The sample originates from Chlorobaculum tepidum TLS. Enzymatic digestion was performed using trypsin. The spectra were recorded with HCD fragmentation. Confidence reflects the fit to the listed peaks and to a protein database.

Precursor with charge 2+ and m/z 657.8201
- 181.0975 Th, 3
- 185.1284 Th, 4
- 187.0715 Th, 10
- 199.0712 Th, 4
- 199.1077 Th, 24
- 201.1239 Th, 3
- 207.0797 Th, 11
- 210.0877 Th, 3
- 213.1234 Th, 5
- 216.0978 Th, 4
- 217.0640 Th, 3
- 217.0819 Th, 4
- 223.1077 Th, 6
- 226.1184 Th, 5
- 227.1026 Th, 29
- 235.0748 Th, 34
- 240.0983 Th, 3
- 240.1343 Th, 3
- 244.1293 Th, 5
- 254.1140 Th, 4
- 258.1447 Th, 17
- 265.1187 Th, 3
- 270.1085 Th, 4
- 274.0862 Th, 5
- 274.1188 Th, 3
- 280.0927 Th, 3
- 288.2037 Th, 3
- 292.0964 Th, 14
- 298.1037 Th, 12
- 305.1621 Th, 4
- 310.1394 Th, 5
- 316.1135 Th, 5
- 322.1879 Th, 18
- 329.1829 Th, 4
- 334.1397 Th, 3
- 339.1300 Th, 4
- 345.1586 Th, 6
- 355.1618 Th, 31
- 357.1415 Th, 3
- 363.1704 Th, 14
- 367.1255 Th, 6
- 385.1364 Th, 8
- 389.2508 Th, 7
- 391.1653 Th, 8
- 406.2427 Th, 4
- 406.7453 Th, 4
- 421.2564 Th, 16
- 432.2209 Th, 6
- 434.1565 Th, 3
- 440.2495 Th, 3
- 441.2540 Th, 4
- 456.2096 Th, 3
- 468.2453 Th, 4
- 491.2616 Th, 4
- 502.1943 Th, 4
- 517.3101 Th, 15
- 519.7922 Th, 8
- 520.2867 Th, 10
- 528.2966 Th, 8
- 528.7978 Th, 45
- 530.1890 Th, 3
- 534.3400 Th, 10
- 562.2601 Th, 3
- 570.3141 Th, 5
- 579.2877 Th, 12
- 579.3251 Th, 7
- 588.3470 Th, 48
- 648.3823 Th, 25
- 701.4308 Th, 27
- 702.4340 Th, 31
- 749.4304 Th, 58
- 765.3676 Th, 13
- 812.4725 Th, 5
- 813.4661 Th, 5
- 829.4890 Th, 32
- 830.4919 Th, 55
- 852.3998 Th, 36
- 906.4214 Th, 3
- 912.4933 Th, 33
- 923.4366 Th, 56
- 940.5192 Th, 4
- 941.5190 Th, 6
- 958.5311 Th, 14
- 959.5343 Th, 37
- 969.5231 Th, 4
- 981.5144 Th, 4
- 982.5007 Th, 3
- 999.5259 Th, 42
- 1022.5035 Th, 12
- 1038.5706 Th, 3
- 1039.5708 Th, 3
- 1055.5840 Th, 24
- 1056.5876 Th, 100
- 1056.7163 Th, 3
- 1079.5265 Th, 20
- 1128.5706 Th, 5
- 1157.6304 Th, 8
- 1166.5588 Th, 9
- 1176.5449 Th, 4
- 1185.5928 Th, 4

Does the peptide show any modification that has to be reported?
No, nothing to report.

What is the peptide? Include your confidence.
EGESYTNLVFR
P(correct): 0.99

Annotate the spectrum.
ion	m/z
y2	322.19
y3	421.26
y4	534.34
y5	648.38
y6	749.43
y7	912.49
y8	999.53
y9	1128.57
y10	1185.59
b2	187.07
b3	316.11
y2-NH3	305.16
y4-NH3	517.31
y8-H2O	981.51
y8-NH3	982.50
y8-H2O++	491.26
b3-H2O	298.10
b4-H2O	385.14
int TNL	329.18
Likely also present: M[+15.9949]SGVASWFQER, 2+, precursor 657.30. Ions: b2 235.07, b3 292.10, b4 391.17, y3 432.22, y4 579.29, y5 765.37, y6 852.40, y7 923.44, y8 1022.50, y9 1079.53, y10 1166.56